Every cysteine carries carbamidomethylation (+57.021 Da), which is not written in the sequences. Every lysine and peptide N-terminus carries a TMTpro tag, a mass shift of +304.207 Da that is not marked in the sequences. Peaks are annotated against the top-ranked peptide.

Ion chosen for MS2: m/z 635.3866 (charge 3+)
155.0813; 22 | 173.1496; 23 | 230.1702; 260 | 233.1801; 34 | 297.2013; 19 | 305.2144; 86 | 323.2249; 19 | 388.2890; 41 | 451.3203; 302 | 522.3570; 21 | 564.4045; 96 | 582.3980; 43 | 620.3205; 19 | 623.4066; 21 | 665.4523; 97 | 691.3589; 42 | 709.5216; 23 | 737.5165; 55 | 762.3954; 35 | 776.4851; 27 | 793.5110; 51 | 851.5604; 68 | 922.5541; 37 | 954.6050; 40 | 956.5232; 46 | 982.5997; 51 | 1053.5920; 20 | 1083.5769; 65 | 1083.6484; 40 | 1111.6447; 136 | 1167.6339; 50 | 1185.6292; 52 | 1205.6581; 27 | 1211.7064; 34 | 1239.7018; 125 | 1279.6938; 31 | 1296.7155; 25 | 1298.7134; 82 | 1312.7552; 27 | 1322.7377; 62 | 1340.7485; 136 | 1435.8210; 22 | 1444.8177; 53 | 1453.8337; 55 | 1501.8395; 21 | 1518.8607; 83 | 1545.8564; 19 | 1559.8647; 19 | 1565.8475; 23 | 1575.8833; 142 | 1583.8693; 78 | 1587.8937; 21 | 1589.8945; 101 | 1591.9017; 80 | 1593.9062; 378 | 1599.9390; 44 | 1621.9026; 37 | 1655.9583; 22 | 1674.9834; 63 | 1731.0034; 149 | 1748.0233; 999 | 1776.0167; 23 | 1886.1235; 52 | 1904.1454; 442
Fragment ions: y1 (451.3203) | y2 (564.4045) | y3 (665.4523) | y4 (793.5110) | y5 (922.5541) | y6 (1053.5920) | y7 (1167.6339) | b1 (737.5165) | b2 (851.5604) | b3 (982.5997) | b4 (1111.6447) | b5 (1239.7018) | b6 (1340.7485) | b7 (1453.8337) | y4-NH3 (776.4851) | b6-H2O (1322.7377) | b7-H2O (1435.8210) | a1 (709.5216) | a3 (954.6050) | a4 (1083.6484) | a5 (1211.7064) | a6 (1312.7552) | prec (1904.1454) | tag ion (305.2144)
Proposed sequence: KNMEQTIK - very high
Chemical formula: C65[13C]21H149N15[15N]6O23S
Bond coverage: 7 of 7
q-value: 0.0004
Order not fixed by the main ion series: none

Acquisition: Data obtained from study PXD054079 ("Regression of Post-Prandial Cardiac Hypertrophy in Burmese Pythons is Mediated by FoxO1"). Material from Python bivittatus was analysed. Sample conditions: material: heart ventricle tissue; mixed: pooled feeding timepoints (TMT multiplex). Protein cleavage by trypsin. Note that the instrument was Q Exactive HF-X. Where isotope peaks gave a fragment's charge, it was converted to its singly charged m/z.